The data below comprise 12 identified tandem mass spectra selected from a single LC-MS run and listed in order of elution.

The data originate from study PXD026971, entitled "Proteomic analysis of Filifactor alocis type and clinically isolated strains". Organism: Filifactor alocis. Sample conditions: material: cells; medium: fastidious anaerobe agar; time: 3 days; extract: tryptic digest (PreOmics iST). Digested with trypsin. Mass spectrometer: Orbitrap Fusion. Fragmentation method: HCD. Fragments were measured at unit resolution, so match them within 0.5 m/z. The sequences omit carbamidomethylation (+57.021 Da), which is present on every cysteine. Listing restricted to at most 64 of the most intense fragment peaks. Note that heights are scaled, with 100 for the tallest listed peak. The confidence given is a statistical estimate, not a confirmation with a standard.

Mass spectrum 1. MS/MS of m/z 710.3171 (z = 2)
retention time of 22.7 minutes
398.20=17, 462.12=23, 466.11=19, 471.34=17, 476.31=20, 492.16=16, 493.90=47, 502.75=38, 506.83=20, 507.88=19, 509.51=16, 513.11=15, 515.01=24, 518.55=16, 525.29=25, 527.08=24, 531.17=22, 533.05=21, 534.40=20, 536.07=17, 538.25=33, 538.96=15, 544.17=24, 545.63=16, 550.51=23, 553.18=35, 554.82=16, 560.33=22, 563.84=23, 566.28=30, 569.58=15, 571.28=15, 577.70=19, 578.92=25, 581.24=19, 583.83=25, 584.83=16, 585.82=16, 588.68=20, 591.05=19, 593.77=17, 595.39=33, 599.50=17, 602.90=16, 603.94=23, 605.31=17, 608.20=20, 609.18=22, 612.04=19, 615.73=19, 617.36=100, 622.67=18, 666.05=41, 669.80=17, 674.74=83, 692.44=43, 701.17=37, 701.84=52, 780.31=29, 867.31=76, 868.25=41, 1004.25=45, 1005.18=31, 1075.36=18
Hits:
#1 AN[Deamidated]GTAHSNGFEASR 98%
Share of listed intensity explained: 38%; Bond coverage: 9 of 13
Fragment matches:
398.20=17 none, 462.12=23 y4, 466.11=19 none, 471.34=17 none, 476.31=20 none, 492.16=16 none, 493.90=47 none, 502.75=38 y9++, 506.83=20 none, 507.88=19 none, 509.51=16 none, 513.11=15 none, 515.01=24 none, 518.55=16 none, 525.29=25 none, 527.08=24 none, 531.17=22 none, 533.05=21 none, 534.40=20 none, 536.07=17 b6-NH3, 538.25=33 y10++, 538.96=15 none, 544.17=24 none, 545.63=16 none, 550.51=23 none, 553.18=35 b6, 554.82=16 none, 560.33=22 none, 563.84=23 none, 566.28=30 none, 569.58=15 none, 571.28=15 none, 577.70=19 none, 578.92=25 none, 581.24=19 none, 583.83=25 none, 584.83=16 none, 585.82=16 none, 588.68=20 y11++, 591.05=19 none, 593.77=17 none, 595.39=33 none, 599.50=17 none, 602.90=16 none, 603.94=23 none, 605.31=17 none, 608.20=20 none, 609.18=22 y5, 612.04=19 none, 615.73=19 none, 617.36=100 y12++, 622.67=18 none, 666.05=41 none, 669.80=17 none, 674.74=83 y13++, 692.44=43 none, 701.17=37 precursor-H2O++, 701.84=52 none, 780.31=29 y7, 867.31=76 y8, 868.25=41 y8 13C, 1004.25=45 y9, 1005.18=31 y9 13C, 1075.36=18 y10

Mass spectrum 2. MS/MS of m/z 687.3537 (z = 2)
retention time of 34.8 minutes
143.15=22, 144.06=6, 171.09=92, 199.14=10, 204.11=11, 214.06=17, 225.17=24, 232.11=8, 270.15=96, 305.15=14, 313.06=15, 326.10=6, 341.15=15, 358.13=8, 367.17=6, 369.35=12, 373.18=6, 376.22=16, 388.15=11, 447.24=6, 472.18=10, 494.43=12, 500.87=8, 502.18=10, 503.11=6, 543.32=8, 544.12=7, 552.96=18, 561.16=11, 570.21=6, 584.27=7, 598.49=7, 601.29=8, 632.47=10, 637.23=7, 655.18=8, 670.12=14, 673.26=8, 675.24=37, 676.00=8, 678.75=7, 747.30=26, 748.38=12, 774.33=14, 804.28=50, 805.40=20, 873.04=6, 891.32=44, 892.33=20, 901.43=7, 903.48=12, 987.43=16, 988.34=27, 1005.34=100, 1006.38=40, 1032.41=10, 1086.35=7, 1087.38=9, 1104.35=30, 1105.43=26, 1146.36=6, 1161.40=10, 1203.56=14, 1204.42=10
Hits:
#1 AVVVNSGN[Deamidated]ANAATGK 95%
Share of listed intensity explained: 69%; Bond coverage: 11 of 14
Fragment matches:
143.15=22 a2, 144.06=6 none, 171.09=92 b2, 199.14=10 none, 204.11=11 y2, 214.06=17 none, 225.17=24 none, 232.11=8 none, 270.15=96 b3, 305.15=14 y3, 313.06=15 none, 326.10=6 none, 341.15=15 a4, 358.13=8 y4-H2O, 367.17=6 none, 369.35=12 b4, 373.18=6 none, 376.22=16 y4, 388.15=11 none, 447.24=6 y5, 472.18=10 none, 494.43=12 none, 500.87=8 none, 502.18=10 none, 503.11=6 none, 543.32=8 y6-H2O, 544.12=7 none, 552.96=18 y12++, 561.16=11 y6, 570.21=6 b6, 584.27=7 none, 598.49=7 none, 601.29=8 none, 632.47=10 none, 637.23=7 none, 655.18=8 none, 670.12=14 none, 673.26=8 none, 675.24=37 none, 676.00=8 none, 678.75=7 none, 747.30=26 y8, 748.38=12 y8 13C, 774.33=14 none, 804.28=50 y9, 805.40=20 y9 13C, 873.04=6 none, 891.32=44 y10, 892.33=20 y10 13C, 901.43=7 none, 903.48=12 none, 987.43=16 y11-H2O, 988.34=27 y11-NH3, 1005.34=100 y11, 1006.38=40 y11 13C, 1032.41=10 none, 1086.35=7 y12-H2O, 1087.38=9 y12-NH3, 1104.35=30 y12, 1105.43=26 y12 13C, 1146.36=6 none, 1161.40=10 none, 1203.56=14 y13, 1204.42=10 y13 13C

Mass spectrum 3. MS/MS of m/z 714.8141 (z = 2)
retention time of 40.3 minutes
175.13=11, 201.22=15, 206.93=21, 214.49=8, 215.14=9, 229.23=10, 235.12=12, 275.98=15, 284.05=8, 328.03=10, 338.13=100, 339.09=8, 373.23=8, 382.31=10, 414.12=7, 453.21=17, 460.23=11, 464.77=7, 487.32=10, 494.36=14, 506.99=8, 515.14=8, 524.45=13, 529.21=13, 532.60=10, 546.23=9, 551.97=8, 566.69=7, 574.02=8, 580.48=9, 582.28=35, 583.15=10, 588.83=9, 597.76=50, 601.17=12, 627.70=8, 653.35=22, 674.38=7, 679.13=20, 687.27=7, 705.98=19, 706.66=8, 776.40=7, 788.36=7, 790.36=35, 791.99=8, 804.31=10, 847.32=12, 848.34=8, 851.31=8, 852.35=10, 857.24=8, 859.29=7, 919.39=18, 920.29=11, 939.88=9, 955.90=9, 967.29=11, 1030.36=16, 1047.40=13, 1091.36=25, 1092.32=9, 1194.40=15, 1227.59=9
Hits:
#1 AYFQEHAEN[Deamidated]YR 99%
Share of listed intensity explained: 55%; Bond coverage: 9 of 10
Fragment matches:
175.13=11 y1, 201.22=15 none, 206.93=21 none, 214.49=8 none, 215.14=9 none, 229.23=10 none, 235.12=12 b2, 275.98=15 none, 284.05=8 none, 328.03=10 none, 338.13=100 y2, 339.09=8 none, 373.23=8 none, 382.31=10 b3, 414.12=7 none, 453.21=17 y3, 460.23=11 y7++, 464.77=7 none, 487.32=10 none, 494.36=14 none, 506.99=8 none, 515.14=8 none, 524.45=13 y8++, 529.21=13 none, 532.60=10 none, 546.23=9 b9++, 551.97=8 none, 566.69=7 none, 574.02=8 none, 580.48=9 none, 582.28=35 y4, 583.15=10 y4 13C, 588.83=9 none, 597.76=50 y9++, 601.17=12 none, 627.70=8 b10++, 653.35=22 y5, 674.38=7 none, 679.13=20 none, 687.27=7 none, 705.98=19 precursor-H2O++, 706.66=8 none, 776.40=7 b6, 788.36=7 none, 790.36=35 y6, 791.99=8 none, 804.31=10 none, 847.32=12 b7, 848.34=8 b7 13C, 851.31=8 none, 852.35=10 none, 857.24=8 none, 859.29=7 none, 919.39=18 y7, 920.29=11 y7 13C, 939.88=9 none, 955.90=9 none, 967.29=11 none, 1030.36=16 none, 1047.40=13 y8, 1091.36=25 b9, 1092.32=9 b9 13C, 1194.40=15 y9, 1227.59=9 none

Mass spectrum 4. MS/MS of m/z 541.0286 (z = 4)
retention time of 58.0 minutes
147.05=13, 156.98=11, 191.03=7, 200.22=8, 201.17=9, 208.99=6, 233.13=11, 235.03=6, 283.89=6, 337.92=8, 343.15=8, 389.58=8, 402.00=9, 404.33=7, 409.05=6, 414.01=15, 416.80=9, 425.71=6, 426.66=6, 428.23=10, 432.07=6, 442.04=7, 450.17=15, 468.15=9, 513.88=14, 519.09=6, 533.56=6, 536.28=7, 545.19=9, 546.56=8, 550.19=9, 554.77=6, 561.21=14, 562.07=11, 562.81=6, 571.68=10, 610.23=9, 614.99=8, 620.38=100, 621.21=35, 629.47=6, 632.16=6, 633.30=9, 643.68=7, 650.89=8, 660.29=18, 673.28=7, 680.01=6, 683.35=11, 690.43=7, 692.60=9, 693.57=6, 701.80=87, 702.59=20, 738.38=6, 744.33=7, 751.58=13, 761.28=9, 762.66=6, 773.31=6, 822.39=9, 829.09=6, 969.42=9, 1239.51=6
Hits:
#1 AFDLNVVYPEN[Deamidated]HAATTAAKK 85%
Share of listed intensity explained: 48%; Bond coverage: 11 of 19
Fragment matches:
147.05=13 y1, 156.98=11 none, 191.03=7 a2, 200.22=8 none, 201.17=9 none, 208.99=6 none, 233.13=11 none, 235.03=6 none, 283.89=6 none, 337.92=8 none, 343.15=8 none, 389.58=8 none, 402.00=9 none, 404.33=7 none, 409.05=6 none, 414.01=15 y12+++, 416.80=9 none, 425.71=6 none, 426.66=6 none, 428.23=10 none, 432.07=6 none, 442.04=7 none, 450.17=15 y9++, 468.15=9 y13+++, 513.88=14 none, 519.09=6 none, 533.56=6 none, 536.28=7 none, 545.19=9 none, 546.56=8 none, 550.19=9 none, 554.77=6 none, 561.21=14 b5, 562.07=11 none, 562.81=6 y11-H2O++, 571.68=10 y11++, 610.23=9 y17+++, 614.99=8 none, 620.38=100 y12++, 621.21=35 none, 629.47=6 none, 632.16=6 none, 633.30=9 none, 643.68=7 none, 650.89=8 none, 660.29=18 b6, 673.28=7 y7-NH3, 680.01=6 none, 683.35=11 none, 690.43=7 y7, 692.60=9 none, 693.57=6 none, 701.80=87 y13++, 702.59=20 none, 738.38=6 none, 744.33=7 y8-NH3, 751.58=13 y14++, 761.28=9 y8, 762.66=6 none, 773.31=6 none, 822.39=9 b15++, 829.09=6 none, 969.42=9 none, 1239.51=6 y12

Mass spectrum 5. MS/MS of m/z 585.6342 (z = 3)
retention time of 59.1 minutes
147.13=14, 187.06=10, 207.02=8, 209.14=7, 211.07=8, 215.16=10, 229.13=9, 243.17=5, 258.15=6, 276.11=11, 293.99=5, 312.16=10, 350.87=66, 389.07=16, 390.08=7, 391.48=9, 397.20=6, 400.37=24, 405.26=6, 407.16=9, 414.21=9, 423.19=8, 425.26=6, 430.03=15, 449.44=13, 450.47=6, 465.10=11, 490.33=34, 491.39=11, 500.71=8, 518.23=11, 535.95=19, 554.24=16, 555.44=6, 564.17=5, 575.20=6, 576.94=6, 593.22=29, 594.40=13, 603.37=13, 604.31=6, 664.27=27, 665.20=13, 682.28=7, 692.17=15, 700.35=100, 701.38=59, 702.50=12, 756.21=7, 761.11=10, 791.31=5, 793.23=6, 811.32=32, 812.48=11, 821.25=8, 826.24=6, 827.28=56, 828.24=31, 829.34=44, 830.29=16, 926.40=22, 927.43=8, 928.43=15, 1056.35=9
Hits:
#1 AYKN[Deamidated]GEYVEPLTLEK 90%
Share of listed intensity explained: 63%; Bond coverage: 10 of 14
Fragment matches:
147.13=14 y1, 187.06=10 none, 207.02=8 a2, 209.14=7 none, 211.07=8 none, 215.16=10 none, 229.13=9 none, 243.17=5 none, 258.15=6 y2-H2O, 276.11=11 y2, 293.99=5 none, 312.16=10 none, 350.87=66 y6++, 389.07=16 y3, 390.08=7 none, 391.48=9 none, 397.20=6 none, 400.37=24 none, 405.26=6 b7-H2O++, 407.16=9 none, 414.21=9 b7++, 423.19=8 none, 425.26=6 none, 430.03=15 none, 449.44=13 none, 450.47=6 none, 465.10=11 y8++, 490.33=34 y4, 491.39=11 y4 13C, 500.71=8 none, 518.23=11 b5-NH3, 535.95=19 none, 554.24=16 none, 555.44=6 none, 564.17=5 none, 575.20=6 none, 576.94=6 b10++, 593.22=29 none, 594.40=13 none, 603.37=13 y5, 604.31=6 y5 13C, 664.27=27 b6, 665.20=13 b6 13C, 682.28=7 y6-H2O, 692.17=15 none, 700.35=100 y6, 701.38=59 y6 13C, 702.50=12 none, 756.21=7 none, 761.11=10 y13++, 791.31=5 none, 793.23=6 none, 811.32=32 none, 812.48=11 none, 821.25=8 none, 826.24=6 none, 827.28=56 b7, 828.24=31 b7 13C, 829.34=44 y7, 830.29=16 y7 13C, 926.40=22 b8, 927.43=8 b8 13C, 928.43=15 y8, 1056.35=9 none

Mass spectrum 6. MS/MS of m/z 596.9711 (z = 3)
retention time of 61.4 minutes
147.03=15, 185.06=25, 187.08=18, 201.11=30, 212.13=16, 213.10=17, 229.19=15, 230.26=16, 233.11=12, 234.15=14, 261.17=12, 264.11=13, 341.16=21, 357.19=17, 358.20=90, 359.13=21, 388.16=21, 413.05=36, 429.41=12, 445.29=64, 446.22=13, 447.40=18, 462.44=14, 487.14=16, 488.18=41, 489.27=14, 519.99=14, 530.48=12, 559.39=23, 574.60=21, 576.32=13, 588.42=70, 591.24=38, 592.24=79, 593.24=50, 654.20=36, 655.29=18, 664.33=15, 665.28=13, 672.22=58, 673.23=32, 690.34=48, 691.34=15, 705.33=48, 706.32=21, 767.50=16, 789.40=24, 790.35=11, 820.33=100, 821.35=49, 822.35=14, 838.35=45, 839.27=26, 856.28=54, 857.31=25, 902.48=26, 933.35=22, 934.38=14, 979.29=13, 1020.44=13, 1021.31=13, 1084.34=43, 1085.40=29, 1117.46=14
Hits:
#1 KTEEPSPSIDLFSPNK 99%
Share of listed intensity explained: 61%; Bond coverage: 11 of 15
Fragment matches:
147.03=15 y1, 185.06=25 none, 187.08=18 none, 201.11=30 none, 212.13=16 b2-H2O, 213.10=17 b2-NH3, 229.19=15 none, 230.26=16 none, 233.11=12 none, 234.15=14 none, 261.17=12 y2, 264.11=13 none, 341.16=21 b3-H2O or y3-NH3, 357.19=17 none, 358.20=90 y3, 359.13=21 none, 388.16=21 none, 413.05=36 none, 429.41=12 none, 445.29=64 y4, 446.22=13 y4 13C, 447.40=18 none, 462.44=14 none, 487.14=16 none, 488.18=41 b4, 489.27=14 b4 13C, 519.99=14 none, 530.48=12 none, 559.39=23 y10++, 574.60=21 none, 576.32=13 none, 588.42=70 none, 591.24=38 precursor-H2O+++, 592.24=79 y5, 593.24=50 none, 654.20=36 b6-H2O, 655.29=18 b6-H2O 13C, 664.33=15 none, 665.28=13 none, 672.22=58 b6, 673.23=32 b6 13C, 690.34=48 none, 691.34=15 none, 705.33=48 y6, 706.32=21 y6 13C, 767.50=16 none, 789.40=24 none, 790.35=11 none, 820.33=100 y7, 821.35=49 y7 13C, 822.35=14 none, 838.35=45 b8-H2O, 839.27=26 b8-H2O 13C, 856.28=54 b8, 857.31=25 b8 13C, 902.48=26 none, 933.35=22 y8, 934.38=14 y8 13C, 979.29=13 none, 1020.44=13 y9, 1021.31=13 none, 1084.34=43 b10, 1085.40=29 b10 13C, 1117.46=14 y10

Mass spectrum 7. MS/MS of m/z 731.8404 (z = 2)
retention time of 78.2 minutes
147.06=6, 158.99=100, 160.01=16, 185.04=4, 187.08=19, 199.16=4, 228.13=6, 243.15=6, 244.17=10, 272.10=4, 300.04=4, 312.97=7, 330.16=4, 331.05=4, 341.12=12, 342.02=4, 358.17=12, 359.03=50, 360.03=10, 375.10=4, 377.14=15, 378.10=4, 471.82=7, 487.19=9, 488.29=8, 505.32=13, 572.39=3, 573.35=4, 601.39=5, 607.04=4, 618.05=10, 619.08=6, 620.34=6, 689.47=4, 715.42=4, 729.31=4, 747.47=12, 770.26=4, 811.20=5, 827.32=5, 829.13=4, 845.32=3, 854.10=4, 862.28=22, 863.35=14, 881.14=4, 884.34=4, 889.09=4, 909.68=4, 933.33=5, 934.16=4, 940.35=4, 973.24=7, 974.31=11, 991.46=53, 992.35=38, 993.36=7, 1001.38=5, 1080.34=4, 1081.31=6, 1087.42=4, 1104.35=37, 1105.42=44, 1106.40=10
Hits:
#1 N[Deamidated]GWLEDELQTEK 98%
Share of listed intensity explained: 60%; Bond coverage: 8 of 11
Fragment matches:
147.06=6 y1, 158.99=100 imm(W), 160.01=16 none, 185.04=4 none, 187.08=19 none, 199.16=4 none, 228.13=6 none, 243.15=6 none, 244.17=10 none, 272.10=4 none, 300.04=4 none, 312.97=7 none, 330.16=4 none, 331.05=4 none, 341.12=12 b3-H2O, 342.02=4 none, 358.17=12 none, 359.03=50 b3, 360.03=10 b3 13C, 375.10=4 none, 377.14=15 y3, 378.10=4 y3 13C, 471.82=7 none, 487.19=9 y4-H2O or y8-H2O++, 488.29=8 none, 505.32=13 y4, 572.39=3 none, 573.35=4 none, 601.39=5 none, 607.04=4 none, 618.05=10 y5, 619.08=6 none, 620.34=6 none, 689.47=4 none, 715.42=4 none, 729.31=4 y6-H2O, 747.47=12 y6, 770.26=4 none, 811.20=5 none, 827.32=5 b7-H2O, 829.13=4 none, 845.32=3 none, 854.10=4 none, 862.28=22 y7, 863.35=14 y7 13C, 881.14=4 none, 884.34=4 none, 889.09=4 none, 909.68=4 none, 933.33=5 none, 934.16=4 none, 940.35=4 b8-H2O, 973.24=7 none, 974.31=11 y8-NH3, 991.46=53 y8, 992.35=38 y8 13C, 993.36=7 none, 1001.38=5 none, 1080.34=4 none, 1081.31=6 none, 1087.42=4 y9-NH3, 1104.35=37 y9, 1105.42=44 none, 1106.40=10 none

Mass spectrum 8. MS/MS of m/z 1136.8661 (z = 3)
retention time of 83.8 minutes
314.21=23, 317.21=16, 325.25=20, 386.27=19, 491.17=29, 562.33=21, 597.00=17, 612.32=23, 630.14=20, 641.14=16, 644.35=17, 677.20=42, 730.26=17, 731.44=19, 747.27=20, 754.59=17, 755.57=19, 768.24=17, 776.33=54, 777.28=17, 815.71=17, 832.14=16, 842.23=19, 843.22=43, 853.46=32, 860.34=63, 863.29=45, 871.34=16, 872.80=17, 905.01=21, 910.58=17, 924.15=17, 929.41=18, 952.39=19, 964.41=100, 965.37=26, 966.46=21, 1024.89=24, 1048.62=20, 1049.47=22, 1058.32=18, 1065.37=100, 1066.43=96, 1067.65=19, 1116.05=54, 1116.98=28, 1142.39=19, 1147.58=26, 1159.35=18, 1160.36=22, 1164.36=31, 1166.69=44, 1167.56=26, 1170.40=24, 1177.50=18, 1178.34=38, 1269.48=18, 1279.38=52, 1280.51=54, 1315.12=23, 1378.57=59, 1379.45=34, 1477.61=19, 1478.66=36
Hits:
#1 VSDENSDISETPINGESGVVVDVTTSVDASEQK at M+1 95%
Share of listed intensity explained: 50%; Bond coverage: 15 of 32
Fragment matches:
314.21=23 none, 317.21=16 none, 325.25=20 none, 386.27=19 none, 491.17=29 y4, 562.33=21 y5, 597.00=17 none, 612.32=23 none, 630.14=20 none, 641.14=16 none, 644.35=17 none, 677.20=42 y6, 730.26=17 none, 731.44=19 none, 747.27=20 b7, 754.59=17 none, 755.57=19 none, 768.24=17 none, 776.33=54 y7, 777.28=17 y7 13C, 815.71=17 none, 832.14=16 none, 842.23=19 b8-H2O, 843.22=43 b8-NH3, 853.46=32 none, 860.34=63 b8, 863.29=45 y8, 871.34=16 none, 872.80=17 none, 905.01=21 none, 910.58=17 none, 924.15=17 none, 929.41=18 none, 952.39=19 none, 964.41=100 y9, 965.37=26 y9 13C, 966.46=21 none, 1024.89=24 none, 1048.62=20 none, 1049.47=22 none, 1058.32=18 b10-H2O, 1065.37=100 y10, 1066.43=96 none, 1067.65=19 none, 1116.05=54 y22++, 1116.98=28 none, 1142.39=19 none, 1147.58=26 none, 1159.35=18 b11-H2O, 1160.36=22 b11-NH3, 1164.36=31 y11, 1166.69=44 y23++, 1167.56=26 none, 1170.40=24 none, 1177.50=18 b11, 1178.34=38 none, 1269.48=18 none, 1279.38=52 y12, 1280.51=54 none, 1315.12=23 none, 1378.57=59 y13, 1379.45=34 y13 13C, 1477.61=19 y14, 1478.66=36 none

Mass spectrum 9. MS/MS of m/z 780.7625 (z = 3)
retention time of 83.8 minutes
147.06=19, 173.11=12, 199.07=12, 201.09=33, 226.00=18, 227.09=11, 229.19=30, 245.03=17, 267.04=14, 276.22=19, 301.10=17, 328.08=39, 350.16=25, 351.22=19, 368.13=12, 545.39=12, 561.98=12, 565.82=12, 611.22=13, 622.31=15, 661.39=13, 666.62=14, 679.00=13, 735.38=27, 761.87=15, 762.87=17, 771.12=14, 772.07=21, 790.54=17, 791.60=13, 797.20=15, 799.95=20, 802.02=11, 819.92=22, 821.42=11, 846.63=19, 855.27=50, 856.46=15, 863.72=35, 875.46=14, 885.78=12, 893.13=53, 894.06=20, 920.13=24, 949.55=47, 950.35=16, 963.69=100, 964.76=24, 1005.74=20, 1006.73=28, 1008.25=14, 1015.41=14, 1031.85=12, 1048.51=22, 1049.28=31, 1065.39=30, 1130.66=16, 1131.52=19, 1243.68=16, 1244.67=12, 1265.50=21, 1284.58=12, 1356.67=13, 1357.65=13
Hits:
#1 ENGISLQQLLIDQNLVSGNRK at M+1 98%
Share of listed intensity explained: 31%; Bond coverage: 12 of 20
Fragment matches:
147.06=19 y1, 173.11=12 none, 199.07=12 none, 201.09=33 none, 226.00=18 b2-H2O, 227.09=11 none, 229.19=30 none, 245.03=17 none, 267.04=14 none, 276.22=19 none, 301.10=17 b3, 328.08=39 none, 350.16=25 none, 351.22=19 none, 368.13=12 none, 545.39=12 none, 561.98=12 none, 565.82=12 y10++, 611.22=13 none, 622.31=15 y11++, 661.39=13 none, 666.62=14 none, 679.00=13 y12++, 735.38=27 y13++, 761.87=15 none, 762.87=17 none, 771.12=14 none, 772.07=21 none, 790.54=17 none, 791.60=13 none, 797.20=15 none, 799.95=20 y14++, 802.02=11 none, 819.92=22 none, 821.42=11 none, 846.63=19 none, 855.27=50 none, 856.46=15 none, 863.72=35 y15++, 875.46=14 none, 885.78=12 none, 893.13=53 none, 894.06=20 none, 920.13=24 y16++, 949.55=47 none, 950.35=16 none, 963.69=100 y17++, 964.76=24 none, 1005.74=20 none, 1006.73=28 none, 1008.25=14 none, 1015.41=14 y9, 1031.85=12 none, 1048.51=22 y19++, 1049.28=31 none, 1065.39=30 none, 1130.66=16 y10, 1131.52=19 none, 1243.68=16 y11, 1244.67=12 y11 13C, 1265.50=21 none, 1284.58=12 none, 1356.67=13 y12, 1357.65=13 y12 13C

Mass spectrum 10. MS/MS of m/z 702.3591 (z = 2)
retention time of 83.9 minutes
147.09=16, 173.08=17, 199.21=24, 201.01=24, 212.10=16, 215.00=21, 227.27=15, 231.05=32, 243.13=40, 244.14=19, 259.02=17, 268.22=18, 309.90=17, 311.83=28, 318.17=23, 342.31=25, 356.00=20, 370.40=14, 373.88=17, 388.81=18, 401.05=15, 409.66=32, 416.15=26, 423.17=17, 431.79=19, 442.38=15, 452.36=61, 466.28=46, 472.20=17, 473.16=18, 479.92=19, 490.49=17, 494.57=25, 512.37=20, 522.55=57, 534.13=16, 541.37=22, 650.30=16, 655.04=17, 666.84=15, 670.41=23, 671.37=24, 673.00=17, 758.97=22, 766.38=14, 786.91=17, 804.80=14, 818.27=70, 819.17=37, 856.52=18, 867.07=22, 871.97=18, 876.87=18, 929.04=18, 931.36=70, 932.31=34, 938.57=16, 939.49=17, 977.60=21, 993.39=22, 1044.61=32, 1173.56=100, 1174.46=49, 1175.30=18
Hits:
#1 KGDN[Deamidated]SPM[Oxidation]AIIELV 95%
Share of listed intensity explained: 34%; Bond coverage: 5 of 12
Fragment matches:
147.09=16 none, 173.08=17 none, 199.21=24 none, 201.01=24 none, 212.10=16 none, 215.00=21 none, 227.27=15 none, 231.05=32 y2, 243.13=40 none, 244.14=19 none, 259.02=17 none, 268.22=18 none, 309.90=17 none, 311.83=28 none, 318.17=23 none, 342.31=25 none, 356.00=20 none, 370.40=14 none, 373.88=17 none, 388.81=18 none, 401.05=15 none, 409.66=32 b8++, 416.15=26 b4, 423.17=17 none, 431.79=19 none, 442.38=15 none, 452.36=61 none, 466.28=46 b9++, 472.20=17 none, 473.16=18 y4, 479.92=19 none, 490.49=17 none, 494.57=25 none, 512.37=20 none, 522.55=57 none, 534.13=16 none, 541.37=22 none, 650.30=16 none, 655.04=17 none, 666.84=15 none, 670.41=23 none, 671.37=24 none, 673.00=17 none, 758.97=22 none, 766.38=14 none, 786.91=17 none, 804.80=14 none, 818.27=70 b8, 819.17=37 b8 13C, 856.52=18 none, 867.07=22 none, 871.97=18 none, 876.87=18 none, 929.04=18 none, 931.36=70 b9, 932.31=34 b9 13C, 938.57=16 none, 939.49=17 none, 977.60=21 none, 993.39=22 none, 1044.61=32 b10, 1173.56=100 b11, 1174.46=49 b11 13C, 1175.30=18 none

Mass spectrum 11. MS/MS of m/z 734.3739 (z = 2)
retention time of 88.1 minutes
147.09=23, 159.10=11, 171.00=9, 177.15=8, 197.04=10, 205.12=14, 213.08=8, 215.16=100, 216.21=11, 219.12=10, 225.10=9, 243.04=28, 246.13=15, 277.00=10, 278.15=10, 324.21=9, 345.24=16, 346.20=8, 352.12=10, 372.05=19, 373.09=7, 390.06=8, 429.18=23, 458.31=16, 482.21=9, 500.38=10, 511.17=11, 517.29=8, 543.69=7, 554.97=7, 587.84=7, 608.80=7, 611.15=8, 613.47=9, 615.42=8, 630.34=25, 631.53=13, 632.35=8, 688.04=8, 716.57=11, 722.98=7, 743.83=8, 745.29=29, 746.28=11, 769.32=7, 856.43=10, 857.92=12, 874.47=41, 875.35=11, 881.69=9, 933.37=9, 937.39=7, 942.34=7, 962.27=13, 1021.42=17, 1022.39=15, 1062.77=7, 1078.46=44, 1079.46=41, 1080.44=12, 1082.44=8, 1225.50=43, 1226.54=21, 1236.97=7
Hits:
#1 EIFGFEN[Deamidated]GDIVVK 98%
Share of listed intensity explained: 57%; Bond coverage: 10 of 12
Fragment matches:
147.09=23 y1, 159.10=11 none, 171.00=9 none, 177.15=8 none, 197.04=10 none, 205.12=14 none, 213.08=8 none, 215.16=100 a2, 216.21=11 none, 219.12=10 none, 225.10=9 b2-H2O, 243.04=28 b2, 246.13=15 y2, 277.00=10 none, 278.15=10 none, 324.21=9 none, 345.24=16 y3, 346.20=8 none, 352.12=10 none, 372.05=19 b3-H2O, 373.09=7 none, 390.06=8 b3, 429.18=23 b4-H2O, 458.31=16 y4, 482.21=9 none, 500.38=10 none, 511.17=11 y9++, 517.29=8 none, 543.69=7 none, 554.97=7 none, 587.84=7 none, 608.80=7 none, 611.15=8 none, 613.47=9 y11++, 615.42=8 none, 630.34=25 y6, 631.53=13 y6 13C, 632.35=8 none, 688.04=8 none, 716.57=11 none, 722.98=7 none, 743.83=8 none, 745.29=29 y7, 746.28=11 y7 13C, 769.32=7 none, 856.43=10 y8-H2O, 857.92=12 none, 874.47=41 y8, 875.35=11 y8 13C, 881.69=9 none, 933.37=9 none, 937.39=7 none, 942.34=7 none, 962.27=13 none, 1021.42=17 y9, 1022.39=15 none, 1062.77=7 none, 1078.46=44 y10, 1079.46=41 none, 1080.44=12 none, 1082.44=8 none, 1225.50=43 y11, 1226.54=21 y11 13C, 1236.97=7 none

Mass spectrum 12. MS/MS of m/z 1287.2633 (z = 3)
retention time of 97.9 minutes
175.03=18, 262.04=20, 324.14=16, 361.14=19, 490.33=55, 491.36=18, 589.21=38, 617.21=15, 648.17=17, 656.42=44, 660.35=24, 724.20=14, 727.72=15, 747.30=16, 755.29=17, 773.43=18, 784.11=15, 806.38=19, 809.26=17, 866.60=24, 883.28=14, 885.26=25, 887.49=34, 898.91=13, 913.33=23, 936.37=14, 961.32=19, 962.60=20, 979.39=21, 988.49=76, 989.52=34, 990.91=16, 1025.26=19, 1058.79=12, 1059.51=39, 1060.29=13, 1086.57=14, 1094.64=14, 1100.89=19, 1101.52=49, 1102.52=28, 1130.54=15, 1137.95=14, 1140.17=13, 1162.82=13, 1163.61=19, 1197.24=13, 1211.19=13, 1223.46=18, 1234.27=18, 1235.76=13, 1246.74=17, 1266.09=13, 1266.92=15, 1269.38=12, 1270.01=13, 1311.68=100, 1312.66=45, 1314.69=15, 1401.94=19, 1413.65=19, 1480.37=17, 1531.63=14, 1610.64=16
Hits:
#1 HTIDTTDQFYEEENAFM[Oxidation]DENTPIITNLAVEVSR at M+1 85%
Share of listed intensity explained: 46%; Bond coverage: 12 of 32
Fragment matches:
175.03=18 y1, 262.04=20 y2, 324.14=16 a3, 361.14=19 y3, 490.33=55 y4, 491.36=18 y4 13C, 589.21=38 y5, 617.21=15 none, 648.17=17 none, 656.42=44 y12++, 660.35=24 y6, 724.20=14 none, 727.72=15 none, 747.30=16 none, 755.29=17 none, 773.43=18 y7, 784.11=15 none, 806.38=19 none, 809.26=17 none, 866.60=24 none, 883.28=14 none, 885.26=25 none, 887.49=34 y8, 898.91=13 none, 913.33=23 none, 936.37=14 none, 961.32=19 none, 962.60=20 none, 979.39=21 none, 988.49=76 y9, 989.52=34 y9 13C, 990.91=16 none, 1025.26=19 none, 1058.79=12 none, 1059.51=39 b9, 1060.29=13 none, 1086.57=14 none, 1094.64=14 none, 1100.89=19 none, 1101.52=49 y10, 1102.52=28 none, 1130.54=15 none, 1137.95=14 none, 1140.17=13 none, 1162.82=13 none, 1163.61=19 none, 1197.24=13 none, 1211.19=13 none, 1223.46=18 none, 1234.27=18 none, 1235.76=13 none, 1246.74=17 none, 1266.09=13 none, 1266.92=15 none, 1269.38=12 none, 1270.01=13 none, 1311.68=100 y12, 1312.66=45 y12 13C, 1314.69=15 none, 1401.94=19 none, 1413.65=19 none, 1480.37=17 none, 1531.63=14 none, 1610.64=16 none